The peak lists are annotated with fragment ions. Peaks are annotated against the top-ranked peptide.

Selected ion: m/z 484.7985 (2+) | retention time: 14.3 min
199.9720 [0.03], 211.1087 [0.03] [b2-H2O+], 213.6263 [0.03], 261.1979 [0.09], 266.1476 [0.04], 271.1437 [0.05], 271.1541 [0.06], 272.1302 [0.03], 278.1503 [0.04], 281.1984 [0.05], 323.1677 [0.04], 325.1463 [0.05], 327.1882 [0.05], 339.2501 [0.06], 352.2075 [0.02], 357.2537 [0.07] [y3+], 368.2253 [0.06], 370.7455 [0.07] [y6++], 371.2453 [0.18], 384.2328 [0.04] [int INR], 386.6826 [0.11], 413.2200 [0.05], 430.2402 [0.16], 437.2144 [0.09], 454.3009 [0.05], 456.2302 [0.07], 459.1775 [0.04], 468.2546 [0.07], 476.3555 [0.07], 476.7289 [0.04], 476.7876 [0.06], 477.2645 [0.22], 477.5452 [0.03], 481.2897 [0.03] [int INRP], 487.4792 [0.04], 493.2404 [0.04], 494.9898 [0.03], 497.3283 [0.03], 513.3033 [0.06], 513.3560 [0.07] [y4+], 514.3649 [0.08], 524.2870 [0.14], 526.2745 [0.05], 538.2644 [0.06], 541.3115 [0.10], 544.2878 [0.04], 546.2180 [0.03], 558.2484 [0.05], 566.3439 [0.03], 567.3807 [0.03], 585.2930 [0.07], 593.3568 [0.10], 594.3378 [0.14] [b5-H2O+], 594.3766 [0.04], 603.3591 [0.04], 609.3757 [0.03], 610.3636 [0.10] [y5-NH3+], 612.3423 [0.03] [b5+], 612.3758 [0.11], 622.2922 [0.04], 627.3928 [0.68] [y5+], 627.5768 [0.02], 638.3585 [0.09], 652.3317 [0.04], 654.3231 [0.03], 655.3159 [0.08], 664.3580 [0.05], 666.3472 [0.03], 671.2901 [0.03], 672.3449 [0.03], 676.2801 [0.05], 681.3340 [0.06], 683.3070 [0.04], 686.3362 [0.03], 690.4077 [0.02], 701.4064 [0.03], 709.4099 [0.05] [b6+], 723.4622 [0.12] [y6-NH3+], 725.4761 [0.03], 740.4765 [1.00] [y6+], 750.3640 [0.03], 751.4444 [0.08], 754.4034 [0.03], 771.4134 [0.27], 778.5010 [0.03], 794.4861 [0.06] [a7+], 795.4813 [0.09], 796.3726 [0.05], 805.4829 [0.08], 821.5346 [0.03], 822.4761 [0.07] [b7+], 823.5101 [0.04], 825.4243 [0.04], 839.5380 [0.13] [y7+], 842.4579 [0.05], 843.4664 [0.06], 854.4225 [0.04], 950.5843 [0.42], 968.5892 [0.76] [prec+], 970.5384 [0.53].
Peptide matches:
1) EVINRPIK - very high
Modifications: none
Calculated monoisotopic mass: 967.5815 Da
Intensity explained: 38%
Bonds covered: 7 of 7
Protein match: Aspartate carbamoyltransferase catalytic subunit (pyrB, A5FB79)
Position in protein: 32-39
Protein's organism: Flavobacterium johnsoniae
Observed mass: 967.582 Da
Order taken from the database: none
Likely co-fragmented peptide: KAVQNPWK, 2+, precursor 485.78. Ions: b5+ 541.3115, y4+ 544.2878, b6+ 638.3585, y5+ 672.3449, y6+ 771.4134

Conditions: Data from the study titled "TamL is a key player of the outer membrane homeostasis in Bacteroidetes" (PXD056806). The sample is from Flavobacterium johnsoniae. Recorded for this sample: medium: CYE medium. Proteolytic enzyme: trypsin. The peptides were measured on timsTOF Pro.